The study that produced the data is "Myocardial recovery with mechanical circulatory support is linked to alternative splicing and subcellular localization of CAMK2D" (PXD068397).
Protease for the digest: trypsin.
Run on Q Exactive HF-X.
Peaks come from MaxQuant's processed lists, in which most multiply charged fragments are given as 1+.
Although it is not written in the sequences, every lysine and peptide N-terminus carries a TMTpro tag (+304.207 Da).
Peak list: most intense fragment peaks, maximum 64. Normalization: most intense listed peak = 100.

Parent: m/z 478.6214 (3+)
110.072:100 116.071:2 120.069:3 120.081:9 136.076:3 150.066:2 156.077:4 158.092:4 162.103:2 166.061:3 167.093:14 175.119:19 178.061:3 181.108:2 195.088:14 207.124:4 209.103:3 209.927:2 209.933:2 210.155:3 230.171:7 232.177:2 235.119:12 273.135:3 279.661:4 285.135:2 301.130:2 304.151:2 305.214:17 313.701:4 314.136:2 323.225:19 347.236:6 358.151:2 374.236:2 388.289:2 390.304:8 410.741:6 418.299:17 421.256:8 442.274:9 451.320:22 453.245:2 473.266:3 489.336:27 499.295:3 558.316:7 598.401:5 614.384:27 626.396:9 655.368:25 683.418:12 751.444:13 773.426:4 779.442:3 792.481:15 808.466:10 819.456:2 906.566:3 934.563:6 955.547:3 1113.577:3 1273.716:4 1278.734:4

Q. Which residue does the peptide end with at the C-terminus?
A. K, that is, lysine.

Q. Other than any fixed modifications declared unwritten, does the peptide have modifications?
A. Modifications to report: none.

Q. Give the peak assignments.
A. 451.320 = y1 +K, 614.384 = y2 +Y, 751.444 = y3 +H, 808.466 = y4 +G, 473.266 = y5²⁺ +H, 418.299 = b1 +I, 489.336 = b2 +A, 626.396 = b3 +H, 313.701 = b3²⁺, 683.418 = b4 +G, 410.741 = b5²⁺ +H, 390.304 = a1, 598.401 = a3, 167.093 = int HG-CO, 181.108 = int AH-CO, 195.088 = int HG, 209.103 = int AH, 273.135 = int HY-CO, 301.130 = int HY, 358.151 = int GHY, 110.072 = H immonium, 136.076 = Y immonium, 305.214 = intact tag

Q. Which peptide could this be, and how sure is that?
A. IAHGHYK, probability 0.99